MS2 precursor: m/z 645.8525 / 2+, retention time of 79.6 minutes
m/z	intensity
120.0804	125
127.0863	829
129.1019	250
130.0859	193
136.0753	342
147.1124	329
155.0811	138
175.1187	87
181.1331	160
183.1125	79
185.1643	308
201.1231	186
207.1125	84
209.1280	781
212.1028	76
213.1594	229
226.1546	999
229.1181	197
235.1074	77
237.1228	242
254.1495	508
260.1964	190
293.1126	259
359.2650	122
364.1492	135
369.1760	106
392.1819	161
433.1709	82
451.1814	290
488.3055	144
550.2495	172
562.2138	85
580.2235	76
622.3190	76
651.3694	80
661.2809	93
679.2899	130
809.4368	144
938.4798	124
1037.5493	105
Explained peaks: a1 = 127.09, y1-H2O = 129.10, y1-NH3 = 130.09, immonium Y = 136.08, y1 = 147.11, b1 = 155.08, internal VI-CO = 185.16, internal VE-CO = 201.12, internal AY-CO = 207.11, internal VI = 213.16, a2 = 226.15, internal VE = 229.12, internal AY = 235.11, b2-NH3 = 237.12, b2 = 254.15, y2 = 260.20, internal YE = 293.11, y3 = 359.27, internal AYE = 364.15, internal YEV = 392.18, internal ESAY = 451.18, y4 = 488.31, b6-H2O = 622.32, y5 = 651.37, y7 = 809.44, y8 = 938.48, y9 = 1037.55
Peptide call: [Delta:H(2)C(2)]-QVVESAYEVIK
Confidence in the match: 90%
Lower-ranked matches: none
Modifications: an acetaldehyde adduct on the N-terminus | Precursor mass error: +2.9 ppm | Share of listed intensity explained: 77% | Bonds covered: 9 of 10 | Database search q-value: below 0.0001 | Protein match: L-lactate dehydrogenase A chain (LDHA, P00338) | Location: 233-243 | Organism: Homo sapiens | Precursor neutral mass: 1289.690 Da | Order not shown by the fragments: S5-A6

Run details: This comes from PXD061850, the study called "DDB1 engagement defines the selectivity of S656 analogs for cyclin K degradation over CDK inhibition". The sample analysed here came from Homo sapiens. Protease: trypsin. Which instrument and fragmentation? Q Exactive HF and HCD.